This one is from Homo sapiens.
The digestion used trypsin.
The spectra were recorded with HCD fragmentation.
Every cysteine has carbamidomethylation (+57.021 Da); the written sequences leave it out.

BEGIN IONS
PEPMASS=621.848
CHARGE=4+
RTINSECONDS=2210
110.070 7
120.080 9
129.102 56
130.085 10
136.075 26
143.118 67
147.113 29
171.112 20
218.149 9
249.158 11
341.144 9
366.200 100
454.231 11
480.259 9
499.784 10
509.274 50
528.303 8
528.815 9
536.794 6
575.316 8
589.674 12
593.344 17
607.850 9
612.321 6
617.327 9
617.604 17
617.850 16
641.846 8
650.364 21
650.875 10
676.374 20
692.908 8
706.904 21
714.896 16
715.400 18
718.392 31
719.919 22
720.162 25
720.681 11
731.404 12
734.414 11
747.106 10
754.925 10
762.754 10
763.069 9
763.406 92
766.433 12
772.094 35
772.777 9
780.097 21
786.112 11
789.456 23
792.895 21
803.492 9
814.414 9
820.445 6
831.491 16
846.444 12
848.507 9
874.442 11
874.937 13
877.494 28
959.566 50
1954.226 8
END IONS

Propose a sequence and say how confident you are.
GIIYRDLKPENLILDHRGYAK
Estimated confidence: 99%

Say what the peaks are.
147.113  y1 +K
218.149  y2 +A
731.404  y6
366.200  y6++
480.259  y8++ +LD
536.794  y9++ +I
714.896  y12++ +ENL
763.406  y13++ +P
509.274  y13+++
589.674  y15+++ +LK
734.414  y18+++ +YRD
772.094  y19+++ +I
171.112  b2 +GI
718.392  b6
959.566  b8 +LK
528.815  b9++ +P
593.344  b10++ +E
650.364  b11++ +N
706.904  b12++ +L
877.494  b15++ +ILD
780.097  b20+++
129.102  y1-H2O
130.085  y1-NH3
641.846  b11-NH3++
754.925  b13-NH3++
143.118  a2
341.144  internal PEN
454.231  internal PENL
110.070  imm H
136.075  imm Y
715.400  y12++ M+1

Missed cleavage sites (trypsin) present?
2, on the C-terminal side of R5 and R17.

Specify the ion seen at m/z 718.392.
m/z 718.392 is identified as b6, representing the first 6 residues (GIIYRD), charge 1+.

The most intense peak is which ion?
At m/z 366.200 the ion is y6++, which denotes the last 6 residues (HRGYAK), charge 2+.